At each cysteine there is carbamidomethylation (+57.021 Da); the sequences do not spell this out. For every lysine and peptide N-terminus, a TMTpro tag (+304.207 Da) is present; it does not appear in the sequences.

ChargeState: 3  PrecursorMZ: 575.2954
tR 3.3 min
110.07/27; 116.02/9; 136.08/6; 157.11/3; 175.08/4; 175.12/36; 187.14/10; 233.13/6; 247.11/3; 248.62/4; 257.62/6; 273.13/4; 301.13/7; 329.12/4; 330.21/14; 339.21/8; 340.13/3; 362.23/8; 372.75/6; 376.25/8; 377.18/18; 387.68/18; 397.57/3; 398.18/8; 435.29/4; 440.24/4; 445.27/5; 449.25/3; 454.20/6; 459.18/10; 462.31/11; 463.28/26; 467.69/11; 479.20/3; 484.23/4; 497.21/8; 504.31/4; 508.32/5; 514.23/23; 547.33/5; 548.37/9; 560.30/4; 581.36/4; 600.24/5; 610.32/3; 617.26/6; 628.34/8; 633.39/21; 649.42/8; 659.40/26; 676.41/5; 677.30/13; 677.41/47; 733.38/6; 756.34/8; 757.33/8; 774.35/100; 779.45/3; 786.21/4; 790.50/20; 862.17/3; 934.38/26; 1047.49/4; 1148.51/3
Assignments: y1 +R (175.12) | y3 +SD (377.18) | y4 +H (514.23) | y4++ (257.62) | y5 +Y (677.30) | y6 +P (774.35) | y6++ (387.68) | y7 +C (934.38) | y7++ (467.69) | y9 +TL (1148.51) | b1 +G (362.23) | b2 +T (463.28) | b4 +LT (677.41) | b5 +L (790.50) | y1-H2O (157.11) | y4-NH3 (497.21) | y4-H2O++ (248.62) | y6-H2O (756.34) | y6-NH3 (757.33) | y7-NH3++ (459.18) | b2-H2O (445.27) | b4-H2O (659.40) | a2 (435.29) | a3 (548.37) | internal YH-CO (273.13) | internal YH (301.13) | internal HSD (340.13) | internal PYH (398.18) | internal PYHSD (600.24) | Imm-H (110.07) | Imm-Y (136.08)
Leading candidate: GTLTLCPYHSDR
Confidence in the match: very high, 99%
Elemental formula: C68[13C]7H119N19[15N]2O23S; Calculated monoisotopic mass: 1722.8684 Da; Error: -2.3 ppm; Share of listed intensity explained: 71%; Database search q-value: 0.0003

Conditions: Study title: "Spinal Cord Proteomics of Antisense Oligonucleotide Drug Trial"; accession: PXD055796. The sample was prepared from Homo sapiens. Experimental condition: run type: fraction series; material: spinal cord tissue; extract: high-pH reversed-phase peptide fraction; fraction: 87. Digestion: trypsin. Spectra were recorded on Orbitrap Astral using HCD fragmentation.